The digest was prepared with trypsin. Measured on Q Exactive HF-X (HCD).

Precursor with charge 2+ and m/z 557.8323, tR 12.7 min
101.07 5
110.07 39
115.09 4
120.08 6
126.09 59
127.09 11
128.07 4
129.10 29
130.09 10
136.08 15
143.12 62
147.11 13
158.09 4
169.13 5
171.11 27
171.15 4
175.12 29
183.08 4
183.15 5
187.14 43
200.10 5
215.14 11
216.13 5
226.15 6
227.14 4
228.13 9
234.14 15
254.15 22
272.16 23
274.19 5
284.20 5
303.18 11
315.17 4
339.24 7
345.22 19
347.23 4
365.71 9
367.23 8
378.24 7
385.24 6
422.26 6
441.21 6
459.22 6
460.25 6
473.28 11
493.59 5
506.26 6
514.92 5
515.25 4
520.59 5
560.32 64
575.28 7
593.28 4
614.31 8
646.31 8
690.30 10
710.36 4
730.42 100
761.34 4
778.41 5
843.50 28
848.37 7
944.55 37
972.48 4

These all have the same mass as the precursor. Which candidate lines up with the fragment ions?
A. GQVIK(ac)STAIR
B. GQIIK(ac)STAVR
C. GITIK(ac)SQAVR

Option C.

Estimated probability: 99%
Annotation:
imm(Q)	101.07
imm(K(ac)-17)	126.09
a2	143.12
y1-17	158.09
b2	171.11
y1	175.12
internal-IT-28	187.14
internal-QA	200.10
internal-IT	215.14
b3-18	254.15
b3	272.16
y2	274.19
internal-IK(ac)	284.20
y3	345.22
y6(2+)	365.71
b4-18	367.23
b4	385.24
y7(2+)	422.26
y4	473.28
y5	560.32
y6	730.42
y7	843.50
y8	944.55